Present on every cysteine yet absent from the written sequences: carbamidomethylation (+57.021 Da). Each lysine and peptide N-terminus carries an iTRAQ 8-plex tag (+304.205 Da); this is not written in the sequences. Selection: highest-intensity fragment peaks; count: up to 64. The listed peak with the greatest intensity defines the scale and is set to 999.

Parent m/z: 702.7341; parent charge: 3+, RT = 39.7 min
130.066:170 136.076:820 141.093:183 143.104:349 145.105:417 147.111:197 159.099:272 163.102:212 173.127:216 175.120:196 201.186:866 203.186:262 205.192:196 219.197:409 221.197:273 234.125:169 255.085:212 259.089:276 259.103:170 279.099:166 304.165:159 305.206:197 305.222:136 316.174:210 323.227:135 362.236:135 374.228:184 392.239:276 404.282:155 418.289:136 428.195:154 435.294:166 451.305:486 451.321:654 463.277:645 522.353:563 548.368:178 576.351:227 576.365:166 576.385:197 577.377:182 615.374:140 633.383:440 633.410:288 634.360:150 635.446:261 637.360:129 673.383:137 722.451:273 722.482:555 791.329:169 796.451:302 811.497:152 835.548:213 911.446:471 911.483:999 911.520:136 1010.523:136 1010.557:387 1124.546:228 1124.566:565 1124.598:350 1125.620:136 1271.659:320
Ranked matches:
* SALGYDVNFISLAK, probability 99%
Backbone bonds with an ion: 13 of 13 | From protein: Allene oxide synthase (Ahy_A08g037830, A0A445BS11) | Organism: Arachis hypogaea | Measured neutral mass: 2105.180 Da | Order taken from the database: none
Identified fragments:
- 136.076: immonium Y
- 279.099: internal-YD
- 392.239: b1
- 418.289: y5^2
- 435.294: a2
- 451.321: y1
- 463.277: b2
- 522.353: y2
- 548.368: a3
- 576.365: b3
- 615.374: b4-H2O
- 633.383: b4
- 635.446: y3
- 722.482: y4
- 796.451: b5
- 835.548: y5
- 911.483: b6
- 1010.557: b7
- 1124.598: b8
- 1271.659: b9

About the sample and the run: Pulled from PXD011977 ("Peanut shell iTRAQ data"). Sampled organism(s): Arachis hypogaea. Conditions of this sample: run type: fraction series; material: shell; extract: high-pH reversed-phase peptide fraction; itraq channels: mixed treatment conditions. The proteins were cleaved with trypsin. The instrument in this experiment was TripleTOF 5600.